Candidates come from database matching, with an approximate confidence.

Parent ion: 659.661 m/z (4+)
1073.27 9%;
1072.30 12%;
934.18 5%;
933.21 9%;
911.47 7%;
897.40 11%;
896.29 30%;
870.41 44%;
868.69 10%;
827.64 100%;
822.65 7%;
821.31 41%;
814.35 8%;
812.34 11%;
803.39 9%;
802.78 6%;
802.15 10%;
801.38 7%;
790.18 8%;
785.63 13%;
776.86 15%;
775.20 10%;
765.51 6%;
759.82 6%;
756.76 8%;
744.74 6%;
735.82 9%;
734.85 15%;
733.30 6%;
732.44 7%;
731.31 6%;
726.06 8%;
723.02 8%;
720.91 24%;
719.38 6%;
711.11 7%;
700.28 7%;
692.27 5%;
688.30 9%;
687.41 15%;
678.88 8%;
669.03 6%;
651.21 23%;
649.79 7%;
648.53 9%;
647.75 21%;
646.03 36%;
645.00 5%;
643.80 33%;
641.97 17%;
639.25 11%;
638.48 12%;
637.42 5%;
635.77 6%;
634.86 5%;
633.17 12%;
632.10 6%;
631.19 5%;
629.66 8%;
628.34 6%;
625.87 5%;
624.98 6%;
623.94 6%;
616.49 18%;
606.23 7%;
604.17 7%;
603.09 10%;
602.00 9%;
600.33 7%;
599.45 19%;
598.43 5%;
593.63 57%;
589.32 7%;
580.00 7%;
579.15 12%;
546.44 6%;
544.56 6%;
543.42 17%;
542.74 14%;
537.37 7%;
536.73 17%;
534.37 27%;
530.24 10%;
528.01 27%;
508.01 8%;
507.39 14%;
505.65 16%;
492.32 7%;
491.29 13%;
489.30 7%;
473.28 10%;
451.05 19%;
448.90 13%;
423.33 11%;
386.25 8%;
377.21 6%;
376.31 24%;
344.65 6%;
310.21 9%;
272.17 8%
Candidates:
* (tmt)-EK(tmt)LALALENEGYIK(tmt)K(tmt) - 98%
Modifications: a TMT 6/10/11-plex tag on the N-terminus, a TMT 6/10/11-plex tag on K2, a TMT 6/10/11-plex tag on K14 and a TMT 6/10/11-plex tag on K15
Elemental formula: C110[13C]16H211N23[15N]4O32
Monoisotopic mass: 2634.6132 Da
Explained intensity: 11%
Cleavages seen: 7 of 14
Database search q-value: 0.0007
Neutral mass: 2634.615 Da
Order not shown by the fragments: E1-A4, A6-L7, E8-N9, Y12-K14
Interpreted peaks: 376.31: y1, 868.69: y11²⁺, 451.05: b4²⁺, 507.39: b5²⁺, 599.45: b7²⁺, 720.91: b9²⁺, 785.63: b10²⁺, 814.35: b11²⁺, 377.21: y1 13C

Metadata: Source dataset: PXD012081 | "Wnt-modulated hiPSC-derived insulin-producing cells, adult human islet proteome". The material is from Homo sapiens. Experimental condition: run type: fraction series; material: hiPSC-derived pancreatic endocrine cells and adult pancreatic islets (mixed in TMT pool); extract: basic pH reversed-phase peptide fraction. enzyme=trypsin. For these measurements the instrument was Orbitrap Fusion and fragmentation was done by CID. Expect fragment mass errors of up to 0.5 m/z.